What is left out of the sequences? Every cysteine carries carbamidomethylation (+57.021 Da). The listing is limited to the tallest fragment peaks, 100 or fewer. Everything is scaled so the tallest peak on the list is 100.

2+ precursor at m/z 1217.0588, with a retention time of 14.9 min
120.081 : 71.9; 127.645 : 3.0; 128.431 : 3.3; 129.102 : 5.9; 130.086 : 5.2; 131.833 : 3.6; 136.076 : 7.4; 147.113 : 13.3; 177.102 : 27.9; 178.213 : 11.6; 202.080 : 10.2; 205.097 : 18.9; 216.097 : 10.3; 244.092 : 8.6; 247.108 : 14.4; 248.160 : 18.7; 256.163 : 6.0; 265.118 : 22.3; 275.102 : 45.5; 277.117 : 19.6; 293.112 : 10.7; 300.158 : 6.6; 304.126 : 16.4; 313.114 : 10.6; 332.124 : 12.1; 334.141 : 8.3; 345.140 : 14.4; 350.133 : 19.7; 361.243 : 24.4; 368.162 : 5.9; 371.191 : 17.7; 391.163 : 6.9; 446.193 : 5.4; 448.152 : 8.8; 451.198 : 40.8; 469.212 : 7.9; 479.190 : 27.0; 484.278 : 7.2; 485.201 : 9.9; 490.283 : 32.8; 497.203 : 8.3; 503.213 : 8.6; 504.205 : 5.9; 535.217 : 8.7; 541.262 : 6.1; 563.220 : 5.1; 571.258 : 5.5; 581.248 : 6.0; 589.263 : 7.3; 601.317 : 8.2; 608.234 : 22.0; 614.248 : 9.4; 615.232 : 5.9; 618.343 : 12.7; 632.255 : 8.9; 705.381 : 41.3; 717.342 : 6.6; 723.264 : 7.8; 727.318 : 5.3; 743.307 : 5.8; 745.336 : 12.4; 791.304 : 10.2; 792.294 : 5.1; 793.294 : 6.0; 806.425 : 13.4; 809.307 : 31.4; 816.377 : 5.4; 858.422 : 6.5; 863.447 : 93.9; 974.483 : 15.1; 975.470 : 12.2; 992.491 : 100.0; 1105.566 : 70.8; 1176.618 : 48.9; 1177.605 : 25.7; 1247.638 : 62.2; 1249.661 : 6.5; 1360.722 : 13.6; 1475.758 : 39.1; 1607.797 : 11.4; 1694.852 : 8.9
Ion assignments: 120.081 -> imm F; 129.102 -> y1-H2O; 130.086 -> y1-NH3; 136.076 -> imm Y; 147.113 -> y1; 177.102 -> int(GF-CO); 202.080 -> int(NS); 205.097 -> int(GF); 216.097 -> int(SQ); 244.092 -> int(EN); 248.160 -> y2; 256.163 -> int(LAA); 265.118 -> a2; 275.102 -> b2-H2O; 277.117 -> int(FE); 293.112 -> b2; 332.124 -> b3-H2O; 334.141 -> int(GFE); 345.140 -> int(SQE); 350.133 -> b3; 361.243 -> y3; 368.162 -> int(YGF); 371.191 -> int(QEL); 391.163 -> int(FEN); 448.152 -> int(NSMD); 479.190 -> b4-H2O; 490.283 -> y4; 497.203 -> b4; 601.317 -> y5-NH3; 608.234 -> b5-H2O; 618.343 -> y5; 705.381 -> y6; 723.264 -> b6-NH3; 806.425 -> y7; 809.307 -> b7-H2O; 863.447 -> y8; 974.483 -> y9-H2O; 975.470 -> y9-NH3; 992.491 -> y9; 1105.566 -> y10; 1176.618 -> y11; 1247.638 -> y12; 1360.722 -> y13; 1475.758 -> y14
Potential peptides:
1. EYGFENSMDLAAIEGTSQELTK, 0.99
Elemental formula: C104H161N25O40S
Calculated mass: 2432.1053 Da
Precursor mass error: -0.9 ppm
Matched intensity: 76%
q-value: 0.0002

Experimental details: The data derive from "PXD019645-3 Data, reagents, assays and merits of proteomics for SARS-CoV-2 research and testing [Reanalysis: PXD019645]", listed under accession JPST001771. Experimental condition: material: cells. The peptides come from proteins digested with trypsin. Instrument: Orbitrap Fusion Lumos.